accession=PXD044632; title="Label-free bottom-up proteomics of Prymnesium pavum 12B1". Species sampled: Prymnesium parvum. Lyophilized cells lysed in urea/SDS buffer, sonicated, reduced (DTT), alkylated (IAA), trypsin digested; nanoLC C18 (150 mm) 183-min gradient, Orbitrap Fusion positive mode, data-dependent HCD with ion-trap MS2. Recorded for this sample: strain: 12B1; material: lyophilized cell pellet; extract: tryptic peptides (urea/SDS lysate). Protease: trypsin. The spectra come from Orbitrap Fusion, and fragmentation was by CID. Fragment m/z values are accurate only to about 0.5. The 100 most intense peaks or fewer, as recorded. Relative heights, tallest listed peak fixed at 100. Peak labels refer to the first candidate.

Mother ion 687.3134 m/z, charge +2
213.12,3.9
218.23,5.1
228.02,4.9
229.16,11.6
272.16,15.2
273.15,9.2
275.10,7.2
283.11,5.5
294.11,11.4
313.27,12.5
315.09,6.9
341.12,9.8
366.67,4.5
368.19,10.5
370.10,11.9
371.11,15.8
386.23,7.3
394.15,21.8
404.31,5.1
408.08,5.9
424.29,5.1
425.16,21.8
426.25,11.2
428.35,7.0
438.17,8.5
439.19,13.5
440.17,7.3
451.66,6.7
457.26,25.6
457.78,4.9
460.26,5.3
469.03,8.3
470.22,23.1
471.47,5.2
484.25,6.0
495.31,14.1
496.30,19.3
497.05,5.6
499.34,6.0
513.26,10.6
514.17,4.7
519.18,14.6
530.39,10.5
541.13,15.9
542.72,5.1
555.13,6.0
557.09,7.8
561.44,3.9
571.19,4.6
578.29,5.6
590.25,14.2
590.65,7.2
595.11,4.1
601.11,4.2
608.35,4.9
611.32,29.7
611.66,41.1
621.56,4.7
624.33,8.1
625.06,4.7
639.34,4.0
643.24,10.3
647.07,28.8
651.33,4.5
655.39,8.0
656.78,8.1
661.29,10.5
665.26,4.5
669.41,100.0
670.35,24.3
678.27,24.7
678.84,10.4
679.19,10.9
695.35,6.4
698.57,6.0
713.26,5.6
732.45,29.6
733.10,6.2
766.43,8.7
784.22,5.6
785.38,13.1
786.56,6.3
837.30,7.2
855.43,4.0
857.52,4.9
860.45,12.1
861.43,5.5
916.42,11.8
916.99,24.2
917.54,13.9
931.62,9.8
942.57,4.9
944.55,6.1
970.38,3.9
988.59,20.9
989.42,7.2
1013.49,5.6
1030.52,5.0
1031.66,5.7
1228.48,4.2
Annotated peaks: [(275.10, "y3 +AGK"), (404.31, "y4 +E"), (519.18, "y5 +D"), (590.25, "y6 +A"), (661.29, "y7 +A"), (732.45, "y8 +A"), (860.45, "y9 +Q"), (931.62, "y10 +A"), (988.59, "y11 +G"), (530.39, "y12(2+) +A"), (315.09, "b3 +ENA"), (713.26, "b8"), (855.43, "b10 +AA"), (643.24, "y7-18"), (368.19, "b4-18"), (425.16, "b5-18"), (496.30, "b6-18"), (624.33, "b7-18"), (695.35, "b8-18"), (766.43, "b9-18"), (678.27, "precursor-18(2+)"), (861.43, "y9 M+1"), (989.42, "y11 M+1")]
Best hit: ENAAGAQAAADEAGK
Probability: 99%
PTMs: none
Calculated monoisotopic mass: 1372.6219 Da
Error: -7.0 ppm
Intensity explained: 25%
Bond coverage: 10 of 14
Protein: Uncharacterized protein (AB1Y20_005499, A0AB34J4I1)
Residues: 449-463
Species: Prymnesium parvum
Stretches of unproven order: E1-A3, A13-K15